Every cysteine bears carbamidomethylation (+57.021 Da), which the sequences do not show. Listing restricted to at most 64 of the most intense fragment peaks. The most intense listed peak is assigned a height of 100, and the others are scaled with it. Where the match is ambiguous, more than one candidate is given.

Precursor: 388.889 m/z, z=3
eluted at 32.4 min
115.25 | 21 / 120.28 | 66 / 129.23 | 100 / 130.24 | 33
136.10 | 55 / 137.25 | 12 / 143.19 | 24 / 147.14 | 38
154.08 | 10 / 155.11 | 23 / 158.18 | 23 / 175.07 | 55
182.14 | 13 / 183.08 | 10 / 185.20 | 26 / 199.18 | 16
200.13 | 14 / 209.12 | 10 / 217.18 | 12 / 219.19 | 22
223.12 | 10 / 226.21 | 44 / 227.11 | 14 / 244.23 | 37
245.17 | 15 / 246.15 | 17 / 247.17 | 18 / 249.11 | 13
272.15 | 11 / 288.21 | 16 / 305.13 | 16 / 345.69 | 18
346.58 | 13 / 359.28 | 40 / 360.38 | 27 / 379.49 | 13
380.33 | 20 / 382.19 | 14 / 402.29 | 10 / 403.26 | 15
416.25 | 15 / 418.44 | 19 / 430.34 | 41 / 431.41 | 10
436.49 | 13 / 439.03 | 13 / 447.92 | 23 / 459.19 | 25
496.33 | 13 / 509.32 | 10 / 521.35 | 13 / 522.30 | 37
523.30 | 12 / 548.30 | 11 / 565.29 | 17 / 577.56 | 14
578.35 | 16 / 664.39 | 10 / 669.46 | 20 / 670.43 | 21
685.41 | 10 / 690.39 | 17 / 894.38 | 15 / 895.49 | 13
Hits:
1) AAKPQFYLAR (99%)
PTMs: none; Formula: C55H85N15O13; Calculated monoisotopic mass: 1163.6451 Da; Matched intensity: 27%; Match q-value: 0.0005; Neutral mass: 1163.645 Da; Residues whose order the peaks leave open: P4-Q5
Ion assignments:
imm(F): 120.28
imm(Y): 136.10
b2: 143.19
y1: 175.07
y2: 246.15
y3: 359.28
y7²⁺: 447.92
b5: 496.33
y4: 522.30
y4 iso1: 523.30
y5: 669.46
y7: 894.38

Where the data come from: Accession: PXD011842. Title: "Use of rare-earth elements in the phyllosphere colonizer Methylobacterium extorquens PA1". This sample is of Methylorubrum extorquens PA1 origin. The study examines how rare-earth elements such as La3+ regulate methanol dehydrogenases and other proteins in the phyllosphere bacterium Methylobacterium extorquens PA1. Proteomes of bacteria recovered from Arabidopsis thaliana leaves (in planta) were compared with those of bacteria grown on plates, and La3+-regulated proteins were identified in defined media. The proteins had been digested by trypsin. Fragmentation by HCD; spectra measured on Orbitrap Fusion. Fragment tolerance: 0.5 m/z.